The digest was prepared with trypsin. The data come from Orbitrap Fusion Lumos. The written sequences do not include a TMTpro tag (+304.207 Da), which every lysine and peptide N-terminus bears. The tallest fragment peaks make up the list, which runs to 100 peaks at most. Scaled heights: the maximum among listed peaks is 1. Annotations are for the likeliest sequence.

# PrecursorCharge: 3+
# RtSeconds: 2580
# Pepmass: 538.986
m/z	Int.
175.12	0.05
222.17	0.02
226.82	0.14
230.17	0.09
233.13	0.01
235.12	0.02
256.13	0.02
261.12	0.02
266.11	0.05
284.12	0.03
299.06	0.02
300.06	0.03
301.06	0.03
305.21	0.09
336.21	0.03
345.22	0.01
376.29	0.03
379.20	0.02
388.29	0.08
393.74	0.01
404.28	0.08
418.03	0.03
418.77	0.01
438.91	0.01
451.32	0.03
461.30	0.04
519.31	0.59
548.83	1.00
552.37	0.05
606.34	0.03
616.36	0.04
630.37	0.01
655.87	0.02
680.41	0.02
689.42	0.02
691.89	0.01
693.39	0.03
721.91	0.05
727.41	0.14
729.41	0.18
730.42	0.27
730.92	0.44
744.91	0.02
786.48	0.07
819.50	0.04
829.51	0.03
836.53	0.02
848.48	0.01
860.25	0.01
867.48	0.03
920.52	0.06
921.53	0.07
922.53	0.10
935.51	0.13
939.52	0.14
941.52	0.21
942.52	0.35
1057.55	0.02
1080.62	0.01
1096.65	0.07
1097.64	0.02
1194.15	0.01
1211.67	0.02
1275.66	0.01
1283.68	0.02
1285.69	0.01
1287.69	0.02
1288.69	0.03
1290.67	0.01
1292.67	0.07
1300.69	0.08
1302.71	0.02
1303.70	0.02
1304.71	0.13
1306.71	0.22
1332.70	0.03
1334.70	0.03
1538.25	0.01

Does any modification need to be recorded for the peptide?
None to report.

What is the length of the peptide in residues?
Length: 8 residues.

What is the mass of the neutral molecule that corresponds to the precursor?
The expression (m/z − 1.00728) × 3 evaluates to 1613.936 Da.

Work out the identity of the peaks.
y1 +R at 175.12 | y4 +TQK at 836.53 | y4++ at 418.77 | y6 +PY at 1096.65 | y6++ at 548.83 | y7 +D at 1211.67 | y7++ at 606.34 | b1 +V at 404.28 | b2 +D at 519.31 | b3 +P at 616.36 | y4-NH3 at 819.50 | a1 at 376.29 | int PYTQK at 922.53 | tag ion at 305.21

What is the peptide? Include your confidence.
VDPYTQKR (very strong, 98%)